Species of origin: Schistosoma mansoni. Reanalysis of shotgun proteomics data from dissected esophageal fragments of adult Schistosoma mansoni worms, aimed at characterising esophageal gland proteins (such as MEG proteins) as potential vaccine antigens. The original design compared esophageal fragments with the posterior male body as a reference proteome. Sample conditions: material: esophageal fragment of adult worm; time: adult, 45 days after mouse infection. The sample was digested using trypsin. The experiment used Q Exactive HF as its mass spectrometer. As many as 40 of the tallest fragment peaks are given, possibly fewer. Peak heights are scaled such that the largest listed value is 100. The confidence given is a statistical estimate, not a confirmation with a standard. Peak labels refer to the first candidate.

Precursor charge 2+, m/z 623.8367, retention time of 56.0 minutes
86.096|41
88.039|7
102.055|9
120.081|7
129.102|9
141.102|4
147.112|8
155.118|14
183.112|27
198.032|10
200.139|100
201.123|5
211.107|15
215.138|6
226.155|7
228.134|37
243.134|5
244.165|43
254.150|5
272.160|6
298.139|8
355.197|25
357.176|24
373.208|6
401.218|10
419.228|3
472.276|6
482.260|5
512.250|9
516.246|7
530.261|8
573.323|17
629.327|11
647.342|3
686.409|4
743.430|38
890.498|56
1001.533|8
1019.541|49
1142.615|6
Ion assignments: {"147.11": "y1 +K", "244.17": "y2 +P", "373.21": "y3 +E", "472.28": "y4 +V", "573.32": "y5 +T", "686.41": "y6 +L", "743.43": "y7 +G", "890.50": "y8 +F", "1019.54": "y9 +E", "228.13": "b2 +NL", "357.18": "b3 +E", "129.10": "y1-H2O", "226.16": "y2-H2O", "355.20": "y3-H2O", "1001.53": "y9-H2O", "211.11": "b2-NH3", "200.14": "a2", "183.11": "internal TV-H2O", "201.12": "internal TV", "215.14": "internal LT", "243.13": "internal LE", "254.15": "internal GLT-H2O", "272.16": "internal GLT", "419.23": "internal FGLT", "86.10": "imm(L/I)", "102.06": "imm(E)", "120.08": "imm(F)"}
Putative IDs:
1. NLEFGLTVEPK, 99%
Molecular formula: C57H91N13O18; Error: -1.3 ppm; Backbone bonds with an ion: 9 of 10; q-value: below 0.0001; Stretches of unproven order: N1-L2